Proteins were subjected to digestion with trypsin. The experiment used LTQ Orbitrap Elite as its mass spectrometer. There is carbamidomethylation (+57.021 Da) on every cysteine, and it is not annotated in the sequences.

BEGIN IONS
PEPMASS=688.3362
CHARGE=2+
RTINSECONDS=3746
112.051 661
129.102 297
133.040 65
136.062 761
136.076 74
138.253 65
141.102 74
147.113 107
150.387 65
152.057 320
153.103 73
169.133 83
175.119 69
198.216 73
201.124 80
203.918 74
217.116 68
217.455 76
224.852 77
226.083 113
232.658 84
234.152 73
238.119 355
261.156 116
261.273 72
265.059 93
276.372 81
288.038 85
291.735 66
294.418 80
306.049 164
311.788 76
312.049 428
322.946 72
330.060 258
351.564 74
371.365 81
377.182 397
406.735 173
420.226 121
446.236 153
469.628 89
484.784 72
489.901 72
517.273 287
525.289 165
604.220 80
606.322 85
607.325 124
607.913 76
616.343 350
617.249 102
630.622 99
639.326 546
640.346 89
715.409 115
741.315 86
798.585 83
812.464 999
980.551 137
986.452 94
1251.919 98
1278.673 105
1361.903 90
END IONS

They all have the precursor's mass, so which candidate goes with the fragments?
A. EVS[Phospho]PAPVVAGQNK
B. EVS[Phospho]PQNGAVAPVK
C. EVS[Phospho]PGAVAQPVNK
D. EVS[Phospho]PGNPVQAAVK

EVS[Phospho]PAPVVAGQNK, option A. Matched b and y fragment ions: 9 for A, 2 for B, 3 for C and 2 for D.

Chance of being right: 0.99
Peak annotations: y1-H2O = 129.102, y1 = 147.113, a2 = 201.124, y2 = 261.156, y8++ = 406.735, y4 = 446.236, y5 = 517.273, y11-H3PO4++ = 525.289, y6 = 616.343, y7 = 715.409, y8 = 812.464, y10 = 980.551